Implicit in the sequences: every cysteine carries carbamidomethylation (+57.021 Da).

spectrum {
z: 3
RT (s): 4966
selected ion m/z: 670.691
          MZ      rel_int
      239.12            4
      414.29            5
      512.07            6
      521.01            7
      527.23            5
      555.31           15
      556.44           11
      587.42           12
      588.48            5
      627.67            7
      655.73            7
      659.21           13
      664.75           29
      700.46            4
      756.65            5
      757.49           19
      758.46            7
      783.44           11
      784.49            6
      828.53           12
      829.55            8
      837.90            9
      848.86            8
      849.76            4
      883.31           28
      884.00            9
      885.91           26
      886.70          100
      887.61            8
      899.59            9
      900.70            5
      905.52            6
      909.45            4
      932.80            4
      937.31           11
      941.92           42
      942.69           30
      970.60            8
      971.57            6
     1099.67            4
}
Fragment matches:
prec-H2O³⁺: 664.75
b17²⁺: 883.31
y7: 757.49
b5-H2O: 555.31
y8: 828.53
y5: 587.42
b7: 783.44
y9: 899.59
y10: 970.60
y8 M+1: 829.55
b12²⁺: 627.67
b9²⁺: 521.01
y7 M+1: 758.46
b7 M+1: 784.49
y10 M+1: 971.57
y5 M+1: 588.48
y9 M+1: 900.70
y6: 700.46
y11: 1099.67
Possible sequences:
#1 M[+15.9949]VNVILD[-18.0106]KEAAAGLPEDVK	0.50
#2 M[+15.9949]VNVILDKE[-18.0106]AAAGLPEDVK	0.20
#3 something else	0.30
Measured neutral mass: 2009.051 Da

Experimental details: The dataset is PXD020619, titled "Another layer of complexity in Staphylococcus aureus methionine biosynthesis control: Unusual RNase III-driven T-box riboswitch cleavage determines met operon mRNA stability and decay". The sample derives from Staphylococcus aureus subsp. aureus str. Newman. Sample conditions: strain: Newman; material: cells; medium: chemically defined medium without methionine; treatment: methionine addition after methionine deprivation; dose: 10 mM methionine; time: 60 min after methionine addition; method: Orbitrap Elite, label-free. Enzyme used for proteolysis: trypsin. Peptides were fragmented with CID. The fragment scans are low resolution (about ±0.5 m/z).